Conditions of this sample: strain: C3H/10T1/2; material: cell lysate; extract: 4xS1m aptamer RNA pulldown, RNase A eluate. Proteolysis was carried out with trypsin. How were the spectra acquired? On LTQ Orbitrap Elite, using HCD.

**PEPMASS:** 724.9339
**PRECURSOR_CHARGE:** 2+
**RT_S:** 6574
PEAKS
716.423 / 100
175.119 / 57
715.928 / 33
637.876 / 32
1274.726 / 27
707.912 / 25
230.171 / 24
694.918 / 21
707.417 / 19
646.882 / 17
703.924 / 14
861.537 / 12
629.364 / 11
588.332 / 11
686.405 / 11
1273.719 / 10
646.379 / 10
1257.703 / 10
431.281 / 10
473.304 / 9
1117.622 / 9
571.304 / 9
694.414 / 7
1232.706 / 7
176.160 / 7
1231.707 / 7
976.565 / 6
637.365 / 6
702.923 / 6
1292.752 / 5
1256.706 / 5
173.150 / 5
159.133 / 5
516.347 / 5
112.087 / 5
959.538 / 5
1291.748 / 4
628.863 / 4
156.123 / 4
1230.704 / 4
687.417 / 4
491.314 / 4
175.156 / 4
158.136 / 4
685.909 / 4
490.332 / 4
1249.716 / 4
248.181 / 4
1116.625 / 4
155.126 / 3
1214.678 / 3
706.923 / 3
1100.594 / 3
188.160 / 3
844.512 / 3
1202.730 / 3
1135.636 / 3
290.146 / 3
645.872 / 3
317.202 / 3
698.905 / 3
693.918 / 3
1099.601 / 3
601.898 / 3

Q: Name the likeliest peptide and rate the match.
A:
1. [+229.1629]-SRN[+0.9840]LTK[+229.1629]DR, 0.98

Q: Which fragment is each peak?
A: 175.12 = y1, 290.15 = y2, 861.54 = y5, 976.57 = y6, 317.20 = b1, 473.30 = b2, 588.33 = b3, 637.88 = b7^2, 844.51 = y5-NH3, 959.54 = y6-NH3, 571.30 = b3-NH3, 629.36 = b7-NH3^2, 715.93 = parent-H2O^2, 716.42 = parent-NH3^2, 112.09 = Imm-R-NH3, 230.17 = whole tag

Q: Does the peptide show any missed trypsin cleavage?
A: Missed cleavage count: 2; located after R2 and K6.

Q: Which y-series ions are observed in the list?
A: y1, y2, y5 and y6.

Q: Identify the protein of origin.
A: Ribonuclease pancreatic (RNASE1, P61823, Bos taurus), residues 58 to 65.

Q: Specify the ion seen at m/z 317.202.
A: m/z 317.202 is assigned as b1, that is, the first residue (S), charge 1+.